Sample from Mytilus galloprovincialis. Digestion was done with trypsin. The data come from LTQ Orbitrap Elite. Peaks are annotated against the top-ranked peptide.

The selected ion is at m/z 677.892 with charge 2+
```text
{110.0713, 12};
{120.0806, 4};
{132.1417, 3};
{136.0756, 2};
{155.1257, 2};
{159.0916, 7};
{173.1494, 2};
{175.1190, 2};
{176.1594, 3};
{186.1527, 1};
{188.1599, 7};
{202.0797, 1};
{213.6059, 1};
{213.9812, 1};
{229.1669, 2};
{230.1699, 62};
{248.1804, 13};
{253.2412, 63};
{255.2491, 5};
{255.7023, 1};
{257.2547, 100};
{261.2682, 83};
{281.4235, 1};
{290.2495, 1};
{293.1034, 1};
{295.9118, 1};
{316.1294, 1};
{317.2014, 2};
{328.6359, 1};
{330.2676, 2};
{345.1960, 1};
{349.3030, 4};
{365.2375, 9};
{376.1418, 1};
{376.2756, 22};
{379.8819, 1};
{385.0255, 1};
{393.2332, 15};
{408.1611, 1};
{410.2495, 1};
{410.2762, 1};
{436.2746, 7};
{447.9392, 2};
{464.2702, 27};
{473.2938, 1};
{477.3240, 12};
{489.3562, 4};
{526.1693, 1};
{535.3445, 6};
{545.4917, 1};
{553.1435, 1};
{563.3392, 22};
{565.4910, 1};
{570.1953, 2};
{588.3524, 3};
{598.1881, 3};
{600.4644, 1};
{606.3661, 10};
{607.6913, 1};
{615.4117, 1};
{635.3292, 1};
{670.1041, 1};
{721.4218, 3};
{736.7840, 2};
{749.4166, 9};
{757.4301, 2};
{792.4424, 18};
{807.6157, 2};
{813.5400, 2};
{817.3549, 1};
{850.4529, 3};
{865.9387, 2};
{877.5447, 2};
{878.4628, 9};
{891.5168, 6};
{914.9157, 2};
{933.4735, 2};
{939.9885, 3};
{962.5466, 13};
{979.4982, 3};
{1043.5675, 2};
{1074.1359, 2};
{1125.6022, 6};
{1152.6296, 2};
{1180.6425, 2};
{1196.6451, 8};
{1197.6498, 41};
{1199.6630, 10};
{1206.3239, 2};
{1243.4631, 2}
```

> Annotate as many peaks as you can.
376.2756 y1 +K(tmt), 477.3240 y2 +T, 606.3661 y3 +E, 792.4424 y4 +W, 891.5168 y5 +V, 962.5466 y6 +A, 393.2332 b1 +(tmt)-Y, 464.2702 b2 +A, 563.3392 b3 +V, 749.4166 b4 +W, 878.4628 b5 +E, 979.4982 b6 +T, 588.3524 y3-H2O, 365.2375 a1, 436.2746 a2, 535.3445 a3, 721.4218 a4, 136.0756 imm(Y), 159.0916 imm(W), 230.1699 whole tag

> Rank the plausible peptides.
(tmt)-YAVWETK(tmt), probability 99%